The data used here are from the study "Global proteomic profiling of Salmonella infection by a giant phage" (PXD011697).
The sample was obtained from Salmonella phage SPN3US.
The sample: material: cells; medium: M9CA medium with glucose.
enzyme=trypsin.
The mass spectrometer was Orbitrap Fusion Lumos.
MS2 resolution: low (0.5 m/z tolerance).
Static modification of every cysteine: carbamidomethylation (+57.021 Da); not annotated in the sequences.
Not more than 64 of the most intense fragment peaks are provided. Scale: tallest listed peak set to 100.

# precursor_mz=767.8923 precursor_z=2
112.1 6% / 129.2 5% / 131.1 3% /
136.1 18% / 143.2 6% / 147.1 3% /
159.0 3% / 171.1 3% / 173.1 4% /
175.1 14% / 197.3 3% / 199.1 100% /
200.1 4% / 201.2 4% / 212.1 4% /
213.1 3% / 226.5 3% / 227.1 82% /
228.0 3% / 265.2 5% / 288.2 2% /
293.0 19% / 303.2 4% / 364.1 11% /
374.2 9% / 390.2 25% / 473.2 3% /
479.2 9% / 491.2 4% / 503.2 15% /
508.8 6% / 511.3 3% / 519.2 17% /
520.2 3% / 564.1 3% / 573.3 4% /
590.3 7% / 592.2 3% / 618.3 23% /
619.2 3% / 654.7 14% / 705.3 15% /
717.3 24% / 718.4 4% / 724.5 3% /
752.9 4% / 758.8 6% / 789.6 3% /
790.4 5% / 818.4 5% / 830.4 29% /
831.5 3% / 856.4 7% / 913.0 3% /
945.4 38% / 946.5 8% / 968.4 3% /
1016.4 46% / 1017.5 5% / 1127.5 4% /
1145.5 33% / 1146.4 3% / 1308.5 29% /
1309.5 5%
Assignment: (+26)-SLYEADLVDEAKR
Estimated confidence: strong
Mods: an acetaldehyde adduct on the N-terminus | Calculated monoisotopic mass: 1533.7675 Da | Matched intensity: 82% | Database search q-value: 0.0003 | Observed mass: 1533.770 Da | Order not fixed by the main ion series: S1-L2
Interpreted peaks:
a(2): 199.1
b(2): 227.1
y(9): 1016.4
y(8): 945.4
y(10): 1145.5
y(7): 830.4
y(11): 1308.5
b(3): 390.2
y(6): 717.3
y(5): 618.3
imm Y: 136.1
b(4): 519.2
b(6): 705.3
y(4): 503.2
y(1): 175.1
y(11)^2: 654.7
y(3): 374.2
y(8) 13C: 946.5
b(5): 590.3
p-H2O^2: 758.8
y(9)^2: 508.8
y(9) 13C: 1017.5
b(7): 818.4
y(11) 13C: 1309.5
a(7): 790.4
a(4): 491.2
y(10)-H2O: 1127.5
y(2): 303.2
y(6) 13C: 718.4
y(10) 13C: 1146.4
y(8)^2: 473.2
b(4) 13C: 520.2
y(5) 13C: 619.2
y(7) 13C: 831.5